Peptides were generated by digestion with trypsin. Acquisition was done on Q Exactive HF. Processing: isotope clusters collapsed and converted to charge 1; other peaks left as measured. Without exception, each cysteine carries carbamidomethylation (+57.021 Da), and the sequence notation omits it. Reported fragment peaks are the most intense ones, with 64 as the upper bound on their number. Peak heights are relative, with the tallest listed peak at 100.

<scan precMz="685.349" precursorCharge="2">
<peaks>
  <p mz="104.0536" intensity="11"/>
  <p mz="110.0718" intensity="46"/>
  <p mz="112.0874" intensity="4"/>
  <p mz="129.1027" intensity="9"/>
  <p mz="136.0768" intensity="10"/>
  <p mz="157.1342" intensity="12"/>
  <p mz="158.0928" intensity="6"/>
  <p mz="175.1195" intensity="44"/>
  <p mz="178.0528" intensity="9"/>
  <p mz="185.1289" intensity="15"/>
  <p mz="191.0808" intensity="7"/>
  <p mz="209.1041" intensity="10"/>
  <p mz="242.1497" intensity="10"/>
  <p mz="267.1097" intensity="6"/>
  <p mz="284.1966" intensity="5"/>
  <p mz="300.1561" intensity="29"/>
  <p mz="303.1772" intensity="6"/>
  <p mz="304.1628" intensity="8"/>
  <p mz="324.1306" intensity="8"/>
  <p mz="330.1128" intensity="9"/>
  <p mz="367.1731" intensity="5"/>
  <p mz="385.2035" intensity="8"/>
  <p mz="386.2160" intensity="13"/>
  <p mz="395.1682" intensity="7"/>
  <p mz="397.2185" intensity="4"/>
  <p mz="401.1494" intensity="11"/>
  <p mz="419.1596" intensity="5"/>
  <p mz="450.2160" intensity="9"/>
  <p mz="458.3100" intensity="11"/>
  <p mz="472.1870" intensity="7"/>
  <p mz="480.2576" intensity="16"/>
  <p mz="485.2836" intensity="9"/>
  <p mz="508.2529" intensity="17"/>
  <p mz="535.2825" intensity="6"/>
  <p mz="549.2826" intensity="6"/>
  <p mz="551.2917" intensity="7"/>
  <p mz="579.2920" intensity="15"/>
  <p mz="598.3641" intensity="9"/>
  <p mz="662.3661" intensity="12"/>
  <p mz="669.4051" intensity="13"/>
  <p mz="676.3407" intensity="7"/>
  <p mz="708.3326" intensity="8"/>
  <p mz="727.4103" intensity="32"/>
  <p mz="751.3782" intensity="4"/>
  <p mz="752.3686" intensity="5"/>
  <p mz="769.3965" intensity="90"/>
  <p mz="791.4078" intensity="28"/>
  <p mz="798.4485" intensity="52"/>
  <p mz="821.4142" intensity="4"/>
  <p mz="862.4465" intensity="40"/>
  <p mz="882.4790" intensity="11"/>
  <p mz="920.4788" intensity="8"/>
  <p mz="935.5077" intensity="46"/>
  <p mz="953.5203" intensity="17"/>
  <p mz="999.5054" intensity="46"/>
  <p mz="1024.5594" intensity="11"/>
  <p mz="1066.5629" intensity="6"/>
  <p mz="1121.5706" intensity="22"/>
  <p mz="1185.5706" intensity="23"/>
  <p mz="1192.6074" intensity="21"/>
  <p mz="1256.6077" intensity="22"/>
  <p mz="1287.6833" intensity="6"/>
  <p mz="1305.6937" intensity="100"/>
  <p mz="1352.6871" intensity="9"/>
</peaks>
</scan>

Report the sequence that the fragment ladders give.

A precursor at m/z 685.349 with charge 2+ means a neutral mass of 1368.683 Da.

Series: y; read from: C-terminus; start: water plus a proton (19.018):
y1 175.1195: +156.1017 = R
y 303.1772: +128.0577 = a gap that fits Q, or A + G (order open)
y 450.2160: +147.0388 = M(+15.99)
y 549.2826: +99.0666 = V
y 662.3661: +113.0835 = L/I
y 791.4078: +129.0417 = E
y 862.4465: +71.0387 = A
y 999.5054: +137.0589 = H
y 1185.5706: +186.0652 = a gap that fits W, or A + D, or E + G (order open)
y 1256.6077: +71.0371 = A
Spacing between the final y ion and MH+: 113.08 = L/I

With a proton (1.007) as the starting point, the b ladder from the N-terminus reads:
b2 185.1289: +184.1216 = a gap that fits A + L/I (order open)
b3 242.1497: +57.0208 = G
b5 508.2529: +266.1032 = a gap that fits E + H (order open)
b6 579.2920: +71.0391 = A
b7 708.3326: +129.0406 = E
b8 821.4142: +113.0816 = L/I
b9 920.4788: +99.0646 = V

From b 242.1497, y 999.5054 and the neutral mass: 129.04 = E

These singly charged ions give only part of the sequence: LAGEHAELVM[Oxidation](128.0577 Da)R. Each L may be isoleucine.

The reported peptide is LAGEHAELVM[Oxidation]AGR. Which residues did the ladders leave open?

- AG: calculated 128.059, observed 128.0577
Peptide mass: 1368.682 Da (calculated).

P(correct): 0.99
Explained peaks:
mz,ion
798.4485,y8-CH4SO
110.0718,H immonium
999.5054,y9
935.5077,y9-CH4SO
175.1195,y1
862.4465,y8
727.4103,y7-CH4SO
791.4078,y7
1185.5706,y11
1256.6077,y12
1121.5706,y11-CH4SO
1192.6074,y12-CH4SO
508.2529,b5
480.2576,a5
185.1289,b2
579.2920,b6
386.2160,y4-CH4SO
662.3661,y6
157.1342,a2
104.0536,M immonium
242.1497,b3
485.2836,y5-CH4SO
450.2160,y4
598.3641,y6-CH4SO
708.3326,b7
324.1306,int(GEH)
920.4788,b9
395.1682,int(AGEH)
676.3407,precursor-H2O^2+
551.2917,a6
158.0928,y1-NH3
549.2826,y5
303.1772,y3
112.0874,R-NH3 immonium
821.4142,b8